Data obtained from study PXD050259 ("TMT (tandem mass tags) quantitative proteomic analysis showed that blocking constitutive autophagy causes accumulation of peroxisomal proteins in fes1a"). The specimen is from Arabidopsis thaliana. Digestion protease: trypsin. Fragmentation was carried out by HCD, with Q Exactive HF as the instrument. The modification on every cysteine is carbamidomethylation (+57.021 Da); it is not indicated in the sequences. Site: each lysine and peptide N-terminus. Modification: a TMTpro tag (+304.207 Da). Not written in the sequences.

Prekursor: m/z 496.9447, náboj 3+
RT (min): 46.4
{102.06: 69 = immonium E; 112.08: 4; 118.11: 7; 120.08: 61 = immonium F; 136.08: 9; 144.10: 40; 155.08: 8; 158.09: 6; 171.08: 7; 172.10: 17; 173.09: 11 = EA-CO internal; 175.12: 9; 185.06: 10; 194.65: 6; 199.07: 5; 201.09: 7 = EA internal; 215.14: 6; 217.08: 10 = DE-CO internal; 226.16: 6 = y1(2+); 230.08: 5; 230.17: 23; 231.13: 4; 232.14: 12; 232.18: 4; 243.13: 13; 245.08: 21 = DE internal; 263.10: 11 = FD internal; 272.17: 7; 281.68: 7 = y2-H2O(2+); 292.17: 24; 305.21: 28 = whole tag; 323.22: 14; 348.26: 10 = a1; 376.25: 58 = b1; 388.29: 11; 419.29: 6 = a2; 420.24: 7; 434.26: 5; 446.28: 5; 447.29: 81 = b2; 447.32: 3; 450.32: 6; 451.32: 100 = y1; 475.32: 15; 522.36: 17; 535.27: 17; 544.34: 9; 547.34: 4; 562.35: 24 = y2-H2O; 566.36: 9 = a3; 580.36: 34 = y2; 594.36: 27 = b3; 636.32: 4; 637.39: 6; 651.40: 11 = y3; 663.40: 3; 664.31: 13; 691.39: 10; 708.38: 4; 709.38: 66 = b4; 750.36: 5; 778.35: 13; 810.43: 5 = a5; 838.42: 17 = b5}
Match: AAFDEAEK
Confidence in the match: 99%
Next best: none close
Modified residues: only the fixed ones
Mass error: +0.4 ppm
Explained intensity: 63%
Bond coverage: 7 of 7
Observed mass: 1487.812 Da
Order not shown by the fragments: none